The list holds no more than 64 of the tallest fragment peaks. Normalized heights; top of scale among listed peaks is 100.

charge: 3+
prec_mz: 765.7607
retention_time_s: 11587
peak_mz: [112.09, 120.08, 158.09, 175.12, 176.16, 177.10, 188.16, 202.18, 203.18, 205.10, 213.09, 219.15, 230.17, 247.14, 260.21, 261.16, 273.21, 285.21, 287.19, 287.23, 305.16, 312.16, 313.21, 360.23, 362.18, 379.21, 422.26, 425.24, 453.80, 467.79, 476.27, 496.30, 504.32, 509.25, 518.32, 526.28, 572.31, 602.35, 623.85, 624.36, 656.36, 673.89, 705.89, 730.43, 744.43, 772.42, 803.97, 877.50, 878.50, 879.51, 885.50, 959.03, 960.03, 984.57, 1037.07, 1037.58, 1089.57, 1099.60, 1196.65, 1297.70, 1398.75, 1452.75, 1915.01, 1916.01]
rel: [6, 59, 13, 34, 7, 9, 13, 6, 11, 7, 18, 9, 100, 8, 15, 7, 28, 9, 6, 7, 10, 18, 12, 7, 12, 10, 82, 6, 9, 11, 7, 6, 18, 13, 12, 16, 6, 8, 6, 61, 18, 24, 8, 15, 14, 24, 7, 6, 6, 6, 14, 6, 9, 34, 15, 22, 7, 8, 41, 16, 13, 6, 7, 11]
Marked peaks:
ion	m/z
tag ion	230.17
Imm-F	120.08
y10	1196.65
y1	175.12
y8	984.57
y6	772.42
b7++	656.36
PDV internal	312.16
y11	1297.70
y4	526.28
precursor-CH4SO+++	744.43
y7	885.50
y12	1398.75
y4-NH3	509.25
y1-NH3	158.09
y3-NH3	362.18
y2-NH3	305.16
y3	379.21
y14++	960.03
y9	1099.60
b8++	705.89
VIF internal	360.23
b2-CH4SO	476.27
Imm-R-NH3	112.09
y13++	878.50
PDVI internal	425.24
PDVIF internal	572.31
Peptide call: [+229.1629]-M[+15.9949]YK[+229.1629]TTPDVIFVFGFR
Confidence: firm, 99%
Formula: C104[13C]8H169N21[15N]2O26S
Calculated mass: 2294.2539 Da
Error: +2.8 ppm
Matched intensity: 50%
Bonds covered: 12 of 14
From protein: Small ribosomal subunit protein eS24 (Rps24, P62849)
Location: 47-61
Taxon: Mus musculus
Observed mass: 2294.260 Da

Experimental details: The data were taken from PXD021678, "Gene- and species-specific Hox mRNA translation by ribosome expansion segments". The analysed material came from Mus musculus. Experimental condition: strain: C3H/10T1/2; material: cell lysate; extract: 4xS1m aptamer RNA pulldown, RNase A eluate. Proteolysis: trypsin. Tandem mass spectra were obtained on LTQ Orbitrap Elite by means of HCD fragmentation.